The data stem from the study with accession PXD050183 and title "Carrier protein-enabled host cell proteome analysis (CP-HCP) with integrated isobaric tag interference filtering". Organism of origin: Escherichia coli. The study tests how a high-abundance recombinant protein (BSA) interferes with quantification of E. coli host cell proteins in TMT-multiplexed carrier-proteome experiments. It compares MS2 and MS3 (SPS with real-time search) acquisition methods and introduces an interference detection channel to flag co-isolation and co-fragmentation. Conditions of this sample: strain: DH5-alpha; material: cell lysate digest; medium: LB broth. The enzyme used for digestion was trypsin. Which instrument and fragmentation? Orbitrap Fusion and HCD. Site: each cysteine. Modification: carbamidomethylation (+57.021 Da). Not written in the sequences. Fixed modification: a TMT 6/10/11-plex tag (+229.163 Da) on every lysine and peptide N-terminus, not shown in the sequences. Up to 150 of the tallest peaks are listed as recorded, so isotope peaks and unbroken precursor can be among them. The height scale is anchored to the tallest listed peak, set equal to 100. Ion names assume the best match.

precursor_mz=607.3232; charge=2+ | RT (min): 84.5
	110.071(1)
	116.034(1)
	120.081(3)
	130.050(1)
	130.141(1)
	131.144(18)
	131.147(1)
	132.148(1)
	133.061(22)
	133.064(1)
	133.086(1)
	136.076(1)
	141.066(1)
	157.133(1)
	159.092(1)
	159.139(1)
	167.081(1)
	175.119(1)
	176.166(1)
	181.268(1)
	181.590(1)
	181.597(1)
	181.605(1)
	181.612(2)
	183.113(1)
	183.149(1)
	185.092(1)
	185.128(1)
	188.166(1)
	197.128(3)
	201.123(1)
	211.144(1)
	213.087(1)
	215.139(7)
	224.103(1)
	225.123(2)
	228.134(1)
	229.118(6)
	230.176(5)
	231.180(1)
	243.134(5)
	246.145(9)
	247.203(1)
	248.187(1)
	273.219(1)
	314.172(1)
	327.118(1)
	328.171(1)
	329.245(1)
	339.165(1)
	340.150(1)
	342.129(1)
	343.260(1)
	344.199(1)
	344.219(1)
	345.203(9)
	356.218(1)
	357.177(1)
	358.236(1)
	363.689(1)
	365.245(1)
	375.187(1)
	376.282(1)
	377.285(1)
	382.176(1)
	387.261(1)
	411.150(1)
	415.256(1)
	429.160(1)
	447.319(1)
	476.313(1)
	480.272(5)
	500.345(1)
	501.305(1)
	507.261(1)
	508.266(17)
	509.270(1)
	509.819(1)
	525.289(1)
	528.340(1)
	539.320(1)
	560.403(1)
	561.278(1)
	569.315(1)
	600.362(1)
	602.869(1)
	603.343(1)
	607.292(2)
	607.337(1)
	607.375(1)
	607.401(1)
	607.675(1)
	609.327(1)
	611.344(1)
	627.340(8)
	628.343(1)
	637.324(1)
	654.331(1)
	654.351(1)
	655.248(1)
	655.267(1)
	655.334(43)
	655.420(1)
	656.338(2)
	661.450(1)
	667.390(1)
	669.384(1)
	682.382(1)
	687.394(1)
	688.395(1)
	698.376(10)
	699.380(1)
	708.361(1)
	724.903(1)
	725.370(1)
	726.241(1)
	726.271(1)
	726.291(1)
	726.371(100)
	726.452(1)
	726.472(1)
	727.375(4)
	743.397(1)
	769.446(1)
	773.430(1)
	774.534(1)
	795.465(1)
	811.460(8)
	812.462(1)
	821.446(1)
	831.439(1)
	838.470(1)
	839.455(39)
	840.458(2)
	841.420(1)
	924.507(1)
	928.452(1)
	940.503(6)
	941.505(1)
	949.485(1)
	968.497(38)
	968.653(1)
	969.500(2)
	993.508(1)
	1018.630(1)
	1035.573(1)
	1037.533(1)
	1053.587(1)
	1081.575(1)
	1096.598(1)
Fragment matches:
133.061 y1 +N
246.145 y2 +L
375.187 y3 +E
345.203 b1 +D
508.266 b2 +Y
655.334 b3 +F
726.371 b4 +A
839.455 b5 +I
968.497 b6 +E
1081.575 b7 +L
116.034 y1-NH3
228.134 y2-H2O
229.118 y2-NH3
357.177 y3-H2O
637.324 b3-H2O
708.361 b4-H2O
821.446 b5-H2O
480.272 a2
627.340 a3
698.376 a4
811.460 a5
940.503 a6
1053.587 a7
157.133 internal-AI-CO
185.128 internal-AI
215.139 internal-IE-CO
225.123 internal-IE-H2O
243.134 internal-IE
314.172 internal-AIE
356.218 internal-IEL
382.176 internal-YFA
120.081 immonium F
136.076 immonium Y
130.141 tag reporter
131.144 tag reporter
131.147 tag reporter
132.148 tag reporter 13C
509.270 b2 13C
628.343 a3 13C
656.338 b3 13C
699.380 a4 13C
727.375 b4 13C
812.462 a5 13C
840.458 b5 13C
941.505 a6 13C
969.500 b6 13C
Peptide call: DYFAIELN 99%
Formula: C54[13C]4H85N10[15N]O17
Mass error: +7.3 ppm
Matched intensity: 86%
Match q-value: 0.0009
Measured neutral mass: 1212.632 Da